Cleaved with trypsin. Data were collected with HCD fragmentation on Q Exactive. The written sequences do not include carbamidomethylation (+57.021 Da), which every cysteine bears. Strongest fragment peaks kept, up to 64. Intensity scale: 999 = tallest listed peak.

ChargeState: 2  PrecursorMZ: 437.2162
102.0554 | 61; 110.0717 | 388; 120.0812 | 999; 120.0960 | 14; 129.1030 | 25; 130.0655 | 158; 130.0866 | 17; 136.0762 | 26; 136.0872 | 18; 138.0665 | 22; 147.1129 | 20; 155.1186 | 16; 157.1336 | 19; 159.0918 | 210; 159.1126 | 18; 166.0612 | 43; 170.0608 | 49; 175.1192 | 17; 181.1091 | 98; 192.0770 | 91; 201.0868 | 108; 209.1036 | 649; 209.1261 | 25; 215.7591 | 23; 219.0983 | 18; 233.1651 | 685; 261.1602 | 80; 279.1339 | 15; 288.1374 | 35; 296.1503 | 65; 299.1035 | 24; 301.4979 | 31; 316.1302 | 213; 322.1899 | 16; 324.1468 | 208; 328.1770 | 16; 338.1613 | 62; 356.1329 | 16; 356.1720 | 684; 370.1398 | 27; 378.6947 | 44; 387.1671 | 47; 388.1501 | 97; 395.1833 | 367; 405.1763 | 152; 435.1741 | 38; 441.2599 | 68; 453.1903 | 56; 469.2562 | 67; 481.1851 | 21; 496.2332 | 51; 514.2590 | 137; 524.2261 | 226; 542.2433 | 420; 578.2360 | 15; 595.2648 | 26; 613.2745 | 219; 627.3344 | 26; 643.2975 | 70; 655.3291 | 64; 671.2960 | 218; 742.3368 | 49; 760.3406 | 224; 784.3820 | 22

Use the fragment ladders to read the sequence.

The precursor at m/z 437.2162, charge 2+, has a neutral mass of 872.418 Da.

Beginning at water plus a proton (19.018), read the y ions from the C-terminus:
y2 219.0983: +200.0805 = tentatively A + E, order unknown
y3 405.1763: +186.0780 = W
y4 542.2433: +137.0670 = H
y5 613.2745: +71.0312 = A
y6 760.3406: +147.0661 = F
Mass difference, last y ion to MH+: 113.08 = L/I

From the N-terminus, the b series, with one proton (1.007) as its origin:
b2 261.1602: +260.1529 = tentatively F + L/I, order unknown
b4 469.2562: +208.0960 = tentatively A + H, order unknown
b5 655.3291: +186.0729 = W
b6 784.3820: +129.0529 = E
Remaining mass between the last b ion and MH+ - H2O: 71.03 = A

Match = LFAHWEA, mass (calc.) = 872.418 Da. Note that the steps do not separate L from I.

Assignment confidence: high, 99%
Labelled peaks: 120.0812 [immonium F], 233.1651 [a2], 356.1720 [int(FAH)], 209.1036 [int(AH)], 542.2433 [y4], 110.0717 [immonium H], 395.1833 [int(AHW)], 524.2261 [y4-H2O], 760.3406 [y6], 613.2745 [y5], 316.1302 [int(WE)], 159.0918 [immonium W], 324.1468 [int(HW)], 405.1763 [y3], 201.0868 [y2-H2O], 181.1091 [int(AH-CO)], 261.1602 [b2], 441.2599 [a4], 469.2562 [b4], 296.1503 [int(HW-CO)], 655.3291 [b5], 102.0554 [immonium E], 453.1903 [int(HWE)], 742.3368 [y6-H2O], 387.1671 [y3-H2O], 288.1374 [int(WE-CO)], 595.2648 [y5-H2O], 784.3820 [b6], 219.0983 [y2], 328.1770 [b5^2]